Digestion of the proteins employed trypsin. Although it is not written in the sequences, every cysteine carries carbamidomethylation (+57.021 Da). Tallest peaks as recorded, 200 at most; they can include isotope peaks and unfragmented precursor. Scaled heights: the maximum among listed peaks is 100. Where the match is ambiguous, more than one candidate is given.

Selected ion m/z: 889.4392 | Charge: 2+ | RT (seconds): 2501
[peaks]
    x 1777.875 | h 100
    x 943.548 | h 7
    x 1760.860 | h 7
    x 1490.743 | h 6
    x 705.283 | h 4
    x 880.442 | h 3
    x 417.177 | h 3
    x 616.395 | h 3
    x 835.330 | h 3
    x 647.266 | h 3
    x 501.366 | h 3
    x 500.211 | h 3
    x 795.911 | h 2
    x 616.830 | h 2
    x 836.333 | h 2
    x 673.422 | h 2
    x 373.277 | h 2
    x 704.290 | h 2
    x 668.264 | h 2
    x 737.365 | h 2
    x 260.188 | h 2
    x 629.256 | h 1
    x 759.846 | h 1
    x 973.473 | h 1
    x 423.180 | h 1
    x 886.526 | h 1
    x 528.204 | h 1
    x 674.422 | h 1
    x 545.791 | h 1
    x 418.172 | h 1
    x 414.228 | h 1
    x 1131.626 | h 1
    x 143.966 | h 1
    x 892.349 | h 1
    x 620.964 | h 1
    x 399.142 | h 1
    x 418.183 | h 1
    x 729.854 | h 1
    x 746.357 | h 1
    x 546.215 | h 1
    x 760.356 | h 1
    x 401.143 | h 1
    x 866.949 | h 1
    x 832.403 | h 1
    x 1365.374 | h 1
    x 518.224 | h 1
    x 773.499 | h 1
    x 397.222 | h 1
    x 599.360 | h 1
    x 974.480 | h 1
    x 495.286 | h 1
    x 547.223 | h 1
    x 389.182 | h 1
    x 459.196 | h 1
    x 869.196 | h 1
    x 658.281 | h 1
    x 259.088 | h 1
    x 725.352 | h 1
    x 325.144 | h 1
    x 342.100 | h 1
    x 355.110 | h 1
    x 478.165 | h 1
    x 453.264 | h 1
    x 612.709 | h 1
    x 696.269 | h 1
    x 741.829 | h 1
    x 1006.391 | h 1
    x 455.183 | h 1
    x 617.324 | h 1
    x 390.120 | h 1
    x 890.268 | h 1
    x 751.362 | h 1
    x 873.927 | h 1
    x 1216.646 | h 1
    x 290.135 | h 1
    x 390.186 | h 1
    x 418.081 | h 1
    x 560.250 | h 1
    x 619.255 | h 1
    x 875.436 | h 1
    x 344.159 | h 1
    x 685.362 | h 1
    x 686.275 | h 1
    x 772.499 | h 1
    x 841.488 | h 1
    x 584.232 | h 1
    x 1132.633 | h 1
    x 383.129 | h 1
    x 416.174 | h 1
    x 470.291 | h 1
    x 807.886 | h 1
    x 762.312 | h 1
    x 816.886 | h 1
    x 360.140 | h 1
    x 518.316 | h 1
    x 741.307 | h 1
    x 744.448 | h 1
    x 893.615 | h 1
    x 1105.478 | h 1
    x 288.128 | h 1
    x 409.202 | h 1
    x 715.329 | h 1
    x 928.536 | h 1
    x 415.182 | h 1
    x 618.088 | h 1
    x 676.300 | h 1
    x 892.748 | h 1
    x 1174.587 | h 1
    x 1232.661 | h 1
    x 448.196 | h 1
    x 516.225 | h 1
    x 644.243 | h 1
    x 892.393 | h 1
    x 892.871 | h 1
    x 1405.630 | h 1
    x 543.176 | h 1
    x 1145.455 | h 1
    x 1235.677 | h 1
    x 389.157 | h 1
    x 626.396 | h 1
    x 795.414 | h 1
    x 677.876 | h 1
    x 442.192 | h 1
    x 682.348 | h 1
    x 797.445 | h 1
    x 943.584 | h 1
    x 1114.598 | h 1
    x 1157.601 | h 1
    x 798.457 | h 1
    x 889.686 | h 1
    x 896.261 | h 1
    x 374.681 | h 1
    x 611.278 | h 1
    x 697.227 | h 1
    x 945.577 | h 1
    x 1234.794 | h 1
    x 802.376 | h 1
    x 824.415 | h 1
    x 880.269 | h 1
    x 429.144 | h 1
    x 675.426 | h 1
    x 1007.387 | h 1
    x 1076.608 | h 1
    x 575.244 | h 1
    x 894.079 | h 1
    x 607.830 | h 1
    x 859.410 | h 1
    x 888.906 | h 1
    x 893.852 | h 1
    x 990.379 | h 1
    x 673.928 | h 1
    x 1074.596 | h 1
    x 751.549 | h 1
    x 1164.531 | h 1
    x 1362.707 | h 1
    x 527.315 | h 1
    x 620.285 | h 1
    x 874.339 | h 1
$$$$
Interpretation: MGVEETGMGNVGDKILK
Estimated confidence: 99%
Elemental formula: C74H128N20O26S2 | Precursor error: -6.3 ppm | Order not shown by the fragments: M1-G2, L16-K17
Peak labels: 360.14 internal-EET | 373.28 y(3) | 389.18 a(4) | 415.18 internal-GVEE | 417.18 b(4) | 418.18 b(4) 13C | 470.29 internal-DKIL | 501.37 y(4) | 518.22 a(5) | 528.20 b(5)-H2O | 546.22 b(5) | 607.83 y(12)-H2O^2+ | 616.40 y(5) | 616.83 y(12)^2+ | 629.26 b(6)-H2O | 647.27 b(6) | 673.42 y(6) | 674.42 y(6) 13C | 675.43 y(6) 13C2 | 686.28 b(7)-H2O | 704.29 b(7) | 737.37 y(14)-NH3^2+ | 759.85 b(15)^2+ | 772.50 y(7) | 795.41 y(15)^2+ | 807.89 b(16)-NH3^2+ | 835.33 b(8) | 836.33 b(8) 13C | 874.34 b(9)-H2O | 880.44 parent-H2O^2+ | 886.53 y(8) | 892.35 b(9) | 943.55 y(9) | 1006.39 b(10) | 1007.39 b(10) 13C | 1074.60 y(10) | 1105.48 b(11) | 1114.60 y(11)-NH3 | 1131.63 y(11) | 1132.63 y(11) 13C | 1145.46 b(12)-NH3 | 1232.66 y(12) | 1490.74 y(14) | 1777.88 parent